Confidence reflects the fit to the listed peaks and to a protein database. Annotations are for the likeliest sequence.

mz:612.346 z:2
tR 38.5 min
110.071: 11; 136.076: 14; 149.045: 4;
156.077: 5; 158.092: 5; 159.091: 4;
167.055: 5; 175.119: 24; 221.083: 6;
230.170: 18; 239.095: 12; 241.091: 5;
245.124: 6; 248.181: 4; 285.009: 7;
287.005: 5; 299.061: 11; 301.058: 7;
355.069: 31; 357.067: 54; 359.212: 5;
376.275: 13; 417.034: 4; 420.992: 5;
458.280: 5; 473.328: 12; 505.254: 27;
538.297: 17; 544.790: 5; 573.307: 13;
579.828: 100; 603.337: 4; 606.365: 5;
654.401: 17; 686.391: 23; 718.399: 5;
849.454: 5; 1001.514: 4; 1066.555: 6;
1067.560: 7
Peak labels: [(175.119, "y1"), (538.297, "y4"), (359.212, "b1"), (458.280, "b2"), (686.391, "b4"), (849.454, "b5"), (158.092, "y1-NH3"), (245.124, "y2-NH3"), (603.337, "prec-H2O++"), (136.076, "immonium Y"), (230.170, "intact tag")]
Peptide: [+229.1629]-Q[+0.9840]VLDYLSR (confidence 99%)
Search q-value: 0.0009
Protein: Molybdate ABC transporter substrate-binding protein (modA, A0A6P1ZHP4)
Position in protein: 175-182
Protein's organism: Oceanidesulfovibrio marinus

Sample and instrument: The sample originates from Oceanidesulfovibrio marinus. A sulfate-reducing bacterium isolated from deep-sea cold seep sediment was grown in sulfate-reducing medium with different added sulfur sources (sulfate, thiosulfate, sulfite, sulfide) or incubated in situ at a cold seep versus the laboratory, and its proteome was compared by TMT-labelled quantitative proteomics. The runs are high-pH reverse-phase fractions of a pooled TMT-labelled peptide mixture. Sample details: run type: fraction series; strain: CS1; material: cells. Proteins were proteolysed with trypsin. Note that the data were acquired on Q Exactive Plus with HCD fragmentation.